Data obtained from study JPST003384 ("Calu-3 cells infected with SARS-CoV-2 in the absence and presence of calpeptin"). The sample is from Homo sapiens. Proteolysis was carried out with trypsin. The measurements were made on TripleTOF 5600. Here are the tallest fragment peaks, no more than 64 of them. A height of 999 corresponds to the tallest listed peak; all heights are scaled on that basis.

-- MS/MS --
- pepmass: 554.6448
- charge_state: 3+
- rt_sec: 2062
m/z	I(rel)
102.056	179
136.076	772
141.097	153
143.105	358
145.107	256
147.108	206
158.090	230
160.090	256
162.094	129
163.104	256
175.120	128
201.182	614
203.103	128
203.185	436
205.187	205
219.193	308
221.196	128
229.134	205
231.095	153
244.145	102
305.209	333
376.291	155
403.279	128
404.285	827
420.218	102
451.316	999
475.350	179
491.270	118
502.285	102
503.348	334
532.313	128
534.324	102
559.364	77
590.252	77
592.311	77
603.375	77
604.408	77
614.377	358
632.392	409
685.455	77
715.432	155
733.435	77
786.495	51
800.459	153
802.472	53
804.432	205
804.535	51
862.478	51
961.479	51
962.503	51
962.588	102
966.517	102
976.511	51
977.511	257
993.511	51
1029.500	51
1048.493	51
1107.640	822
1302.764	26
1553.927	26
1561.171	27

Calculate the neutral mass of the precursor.
Subtract 1.00728 from the m/z and multiply the result by 3: 1660.913 Da.

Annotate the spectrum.
451.316	y1
614.377	y2
800.459	y4
420.218	y8 3+
404.285	b1
503.348	b2
632.392	b3
733.435	b4
862.478	b5
977.511	b6
715.432	b4-H2O
376.291	a1
475.350	a2
604.408	a3
102.056	immonium E
136.076	immonium Y

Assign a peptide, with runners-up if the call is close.
(itraq8)-VVETEDAYK(itraq8)
Assignment confidence: confident, 99%